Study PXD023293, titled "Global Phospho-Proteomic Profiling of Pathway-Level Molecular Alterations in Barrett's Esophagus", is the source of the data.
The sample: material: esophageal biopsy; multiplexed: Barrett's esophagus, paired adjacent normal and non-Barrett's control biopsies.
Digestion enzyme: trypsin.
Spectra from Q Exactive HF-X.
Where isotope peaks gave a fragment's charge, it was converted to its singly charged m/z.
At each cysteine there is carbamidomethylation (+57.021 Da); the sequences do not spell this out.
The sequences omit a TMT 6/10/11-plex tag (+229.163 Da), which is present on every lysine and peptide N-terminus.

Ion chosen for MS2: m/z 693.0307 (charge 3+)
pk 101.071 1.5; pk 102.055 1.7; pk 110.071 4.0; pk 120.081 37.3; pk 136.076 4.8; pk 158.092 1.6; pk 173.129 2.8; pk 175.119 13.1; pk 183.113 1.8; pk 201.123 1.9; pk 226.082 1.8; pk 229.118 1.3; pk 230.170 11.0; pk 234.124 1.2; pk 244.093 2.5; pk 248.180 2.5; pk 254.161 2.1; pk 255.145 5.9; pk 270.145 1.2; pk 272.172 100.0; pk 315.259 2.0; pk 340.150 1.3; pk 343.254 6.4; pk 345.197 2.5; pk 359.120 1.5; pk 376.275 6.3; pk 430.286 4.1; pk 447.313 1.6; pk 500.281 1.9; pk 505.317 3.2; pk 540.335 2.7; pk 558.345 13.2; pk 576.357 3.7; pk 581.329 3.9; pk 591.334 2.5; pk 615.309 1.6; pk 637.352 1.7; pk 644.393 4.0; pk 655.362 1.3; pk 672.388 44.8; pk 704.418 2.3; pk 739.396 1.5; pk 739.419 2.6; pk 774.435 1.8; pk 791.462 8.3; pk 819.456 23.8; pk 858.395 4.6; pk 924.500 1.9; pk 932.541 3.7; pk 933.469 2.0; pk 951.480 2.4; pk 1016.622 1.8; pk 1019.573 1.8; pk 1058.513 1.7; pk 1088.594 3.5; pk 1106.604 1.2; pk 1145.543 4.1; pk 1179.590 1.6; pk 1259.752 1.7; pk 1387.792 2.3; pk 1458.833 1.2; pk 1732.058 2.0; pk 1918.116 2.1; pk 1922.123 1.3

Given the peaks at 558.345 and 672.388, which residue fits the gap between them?
The distance between the peaks is 114.043, which fits the residue mass of asparagine (N), 114.043.

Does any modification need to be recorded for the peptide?
Negative.

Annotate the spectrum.
m/z 272.172: y2
m/z 672.388: b4
m/z 120.081: F immonium
m/z 819.456: b5
m/z 558.345: b3
m/z 175.119: y1
m/z 230.170: cleaved tag
m/z 791.462: a5
m/z 343.254: b1
m/z 255.145: y2-NH3
m/z 858.395: y7
m/z 430.286: b2
m/z 1145.543: y10
m/z 644.393: a4
m/z 932.541: b6
m/z 1088.594: b8-H2O
m/z 173.129: internal LS-CO
m/z 540.335: b3-H2O
m/z 244.093: internal NE
m/z 254.161: y2-H2O
m/z 315.259: a1
m/z 201.123: internal LS
m/z 500.281: y4
m/z 1019.573: b7
m/z 226.082: internal NE-H2O
m/z 183.113: internal LS-H2O
m/z 1058.513: y9
m/z 102.055: E immonium
m/z 615.309: y5
m/z 158.092: y1-NH3
m/z 359.120: internal NED
m/z 101.071: Q immonium
m/z 229.118: internal DI
m/z 655.362: b4-NH3
m/z 1106.604: b8

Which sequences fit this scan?
ISQNFLSSINEDIDPR
Conf.: high

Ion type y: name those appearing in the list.
y1, y2, y4, y5, y7, y9 and y10.

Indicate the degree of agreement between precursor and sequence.
The computed m/z is 693.0303; the error is therefore +0.6 ppm.

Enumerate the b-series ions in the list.
b1, b2, b3, b4, b5, b6, b7 and b8.